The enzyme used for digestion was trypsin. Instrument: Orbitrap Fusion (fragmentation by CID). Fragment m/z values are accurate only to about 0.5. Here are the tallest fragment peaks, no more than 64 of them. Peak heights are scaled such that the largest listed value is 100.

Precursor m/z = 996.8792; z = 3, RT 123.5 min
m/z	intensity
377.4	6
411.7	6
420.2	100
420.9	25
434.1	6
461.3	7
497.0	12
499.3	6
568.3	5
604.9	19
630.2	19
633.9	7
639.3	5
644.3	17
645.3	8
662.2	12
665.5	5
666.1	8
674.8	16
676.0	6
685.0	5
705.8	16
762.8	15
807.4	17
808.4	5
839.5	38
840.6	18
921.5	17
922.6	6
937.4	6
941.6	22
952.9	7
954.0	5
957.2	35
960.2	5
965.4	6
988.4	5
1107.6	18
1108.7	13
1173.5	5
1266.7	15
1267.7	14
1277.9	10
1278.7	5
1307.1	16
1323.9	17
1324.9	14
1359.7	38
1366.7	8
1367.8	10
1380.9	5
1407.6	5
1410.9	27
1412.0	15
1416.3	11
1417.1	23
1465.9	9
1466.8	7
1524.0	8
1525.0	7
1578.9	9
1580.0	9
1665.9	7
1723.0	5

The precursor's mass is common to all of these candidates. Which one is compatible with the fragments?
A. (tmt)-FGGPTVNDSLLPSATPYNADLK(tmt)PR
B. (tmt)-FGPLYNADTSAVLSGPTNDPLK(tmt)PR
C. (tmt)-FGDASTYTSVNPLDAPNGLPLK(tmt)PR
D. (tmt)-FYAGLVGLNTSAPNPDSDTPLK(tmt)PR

Candidate B. The b and y ions that match come to 6 for A, 27 for B, 10 for C and 7 for D.

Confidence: 99%
Ion assignments:
377.4 → b1
420.2 → y5++
434.1 → b2
497.0 → b7++
604.9 → b9++
633.9 → y9++
644.3 → b4
645.3 → b4 isotope
662.2 → y10++
705.8 → y11++
762.8 → y12++
807.4 → b5
808.4 → b5 isotope
839.5 → y5
840.6 → y5 isotope
921.5 → b6
922.6 → b6 isotope
941.6 → y16++
1107.6 → b8
1108.7 → b8 isotope
1173.5 → y20++
1266.7 → y9
1267.7 → y9 isotope
1307.1 → y23++
1323.9 → y10
1324.9 → y10 isotope
1359.7 → b22++
1366.7 → b11
1410.9 → y11
1412.0 → y11 isotope
1465.9 → b12
1466.8 → b12 isotope
1524.0 → y12
1525.0 → y12 isotope
1578.9 → b13
1580.0 → b13 isotope
1665.9 → b14
1723.0 → b15